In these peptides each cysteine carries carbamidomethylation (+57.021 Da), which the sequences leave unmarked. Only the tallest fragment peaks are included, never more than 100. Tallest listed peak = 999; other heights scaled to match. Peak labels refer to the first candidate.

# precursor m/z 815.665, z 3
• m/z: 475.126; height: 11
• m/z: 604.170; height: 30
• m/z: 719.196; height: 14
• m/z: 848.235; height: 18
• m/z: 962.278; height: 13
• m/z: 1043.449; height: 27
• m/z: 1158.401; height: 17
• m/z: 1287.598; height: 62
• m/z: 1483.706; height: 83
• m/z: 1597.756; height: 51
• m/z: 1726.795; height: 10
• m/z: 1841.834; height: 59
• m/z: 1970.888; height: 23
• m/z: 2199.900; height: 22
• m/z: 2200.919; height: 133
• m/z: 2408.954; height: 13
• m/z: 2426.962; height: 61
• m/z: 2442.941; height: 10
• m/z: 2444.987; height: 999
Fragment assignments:
1287.60  y11+
1483.71  y13+ +PV
1597.76  y14+ +N
1726.80  y15+ +E
1841.83  y16+ +D
1970.89  y17+ +E
1043.45  y18++ +D
2200.92  y19+ +D
475.13  b4+
604.17  b5+ +E
719.20  b6+ +D
848.24  b7+ +E
962.28  b8+ +N
1158.40  b10+ +PV
2444.99  precursor+
Match: DEDDEDENPVPEEEINKDEGK [90%]
PTMs: none; Molecular formula: C98H149N25O48; Calculated mass: 2443.9987 Da; Matched intensity: 94%; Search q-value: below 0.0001; Protein: Nucleosome assembly protein (PDIGIT_LOCUS6380, A0A9W4UE43); Protein's organism: Periconia digitata; Order taken from the database: D1-E2, P9-V10, P11-K21

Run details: Sample origin: Periconia digitata. The sample: strain: Y3 (CNCM I-4278); material: mycelium. The protein sample was treated with trypsin for digestion. The experiment used timsTOF Pro as its mass spectrometer.